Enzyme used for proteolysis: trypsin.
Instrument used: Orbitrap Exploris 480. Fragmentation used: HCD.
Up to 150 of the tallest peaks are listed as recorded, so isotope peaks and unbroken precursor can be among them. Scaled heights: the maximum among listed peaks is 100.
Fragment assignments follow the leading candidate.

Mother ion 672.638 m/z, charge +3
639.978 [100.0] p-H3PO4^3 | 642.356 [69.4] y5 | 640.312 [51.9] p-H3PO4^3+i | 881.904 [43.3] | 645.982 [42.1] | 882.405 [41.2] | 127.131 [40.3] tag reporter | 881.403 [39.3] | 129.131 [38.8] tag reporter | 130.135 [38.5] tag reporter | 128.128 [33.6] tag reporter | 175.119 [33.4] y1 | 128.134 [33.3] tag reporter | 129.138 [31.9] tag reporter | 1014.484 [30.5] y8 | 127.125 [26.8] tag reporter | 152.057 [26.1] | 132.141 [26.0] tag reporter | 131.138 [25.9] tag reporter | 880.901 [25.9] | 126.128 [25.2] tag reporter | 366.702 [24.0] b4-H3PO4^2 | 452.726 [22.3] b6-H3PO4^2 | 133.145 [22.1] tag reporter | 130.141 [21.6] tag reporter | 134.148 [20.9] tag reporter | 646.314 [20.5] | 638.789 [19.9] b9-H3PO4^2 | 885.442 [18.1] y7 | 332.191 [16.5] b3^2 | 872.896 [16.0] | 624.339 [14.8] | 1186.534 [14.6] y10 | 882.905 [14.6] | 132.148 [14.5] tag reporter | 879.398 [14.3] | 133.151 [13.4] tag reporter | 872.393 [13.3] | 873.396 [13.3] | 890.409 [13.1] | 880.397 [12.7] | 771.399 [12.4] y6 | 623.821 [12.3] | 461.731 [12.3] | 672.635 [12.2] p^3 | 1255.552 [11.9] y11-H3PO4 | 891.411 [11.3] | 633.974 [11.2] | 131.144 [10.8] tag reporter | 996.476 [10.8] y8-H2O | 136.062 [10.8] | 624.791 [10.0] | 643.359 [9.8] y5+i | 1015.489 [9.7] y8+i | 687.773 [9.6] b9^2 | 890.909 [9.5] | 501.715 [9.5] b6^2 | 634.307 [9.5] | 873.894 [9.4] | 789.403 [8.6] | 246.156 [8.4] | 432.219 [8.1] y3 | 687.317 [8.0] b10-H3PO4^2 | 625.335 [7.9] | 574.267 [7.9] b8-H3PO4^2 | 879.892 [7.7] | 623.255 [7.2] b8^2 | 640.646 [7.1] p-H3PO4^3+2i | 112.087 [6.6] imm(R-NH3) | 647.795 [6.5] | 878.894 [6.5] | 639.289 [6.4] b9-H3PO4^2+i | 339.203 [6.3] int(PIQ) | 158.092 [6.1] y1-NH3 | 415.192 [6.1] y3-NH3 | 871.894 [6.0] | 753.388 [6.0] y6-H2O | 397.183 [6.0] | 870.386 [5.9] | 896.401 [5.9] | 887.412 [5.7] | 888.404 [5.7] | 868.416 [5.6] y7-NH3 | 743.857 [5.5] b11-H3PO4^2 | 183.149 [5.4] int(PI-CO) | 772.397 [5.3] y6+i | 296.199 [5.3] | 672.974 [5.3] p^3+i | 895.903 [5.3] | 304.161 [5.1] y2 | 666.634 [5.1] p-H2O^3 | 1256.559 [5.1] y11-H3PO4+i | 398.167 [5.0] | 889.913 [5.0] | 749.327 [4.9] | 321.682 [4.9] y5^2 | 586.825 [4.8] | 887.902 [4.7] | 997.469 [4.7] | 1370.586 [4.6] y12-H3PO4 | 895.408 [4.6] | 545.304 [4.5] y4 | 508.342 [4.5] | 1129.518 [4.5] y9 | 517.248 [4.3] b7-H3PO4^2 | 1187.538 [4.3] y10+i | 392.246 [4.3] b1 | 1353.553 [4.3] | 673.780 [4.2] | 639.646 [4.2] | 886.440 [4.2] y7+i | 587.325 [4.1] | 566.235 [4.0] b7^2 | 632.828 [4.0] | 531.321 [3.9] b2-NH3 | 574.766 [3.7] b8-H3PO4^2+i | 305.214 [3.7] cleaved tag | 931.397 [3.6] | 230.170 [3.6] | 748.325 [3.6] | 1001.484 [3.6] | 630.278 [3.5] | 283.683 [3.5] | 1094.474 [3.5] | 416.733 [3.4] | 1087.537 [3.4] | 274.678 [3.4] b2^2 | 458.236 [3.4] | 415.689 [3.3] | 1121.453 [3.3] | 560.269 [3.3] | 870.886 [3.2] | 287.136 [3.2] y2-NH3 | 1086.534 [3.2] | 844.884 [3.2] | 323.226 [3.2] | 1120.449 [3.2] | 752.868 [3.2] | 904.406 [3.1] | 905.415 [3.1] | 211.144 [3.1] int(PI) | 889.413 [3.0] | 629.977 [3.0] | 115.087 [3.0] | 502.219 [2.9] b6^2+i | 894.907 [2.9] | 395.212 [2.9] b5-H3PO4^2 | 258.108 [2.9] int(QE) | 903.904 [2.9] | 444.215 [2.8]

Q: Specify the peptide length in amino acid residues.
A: Length: 14 residues.

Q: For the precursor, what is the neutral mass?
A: Applying (m/z − 1.00728) × 3 yields 2014.892 Da.

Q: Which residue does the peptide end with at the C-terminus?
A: Arginine (R).

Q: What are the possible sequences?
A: [+304.2071]-SRDS[+79.9663]GDENEPIQER (secure, 99%)

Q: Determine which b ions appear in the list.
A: b1, b2, b3, b6, b7, b8 and b9.

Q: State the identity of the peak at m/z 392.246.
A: The identity of the m/z 392.246 peak is b1: the first residue (S), charge 1+.

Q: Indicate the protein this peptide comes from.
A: Palladin (PALLD, Q8WX93), residues 1118 to 1131.

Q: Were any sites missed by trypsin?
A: Yes; the enzyme missed 1, after R2.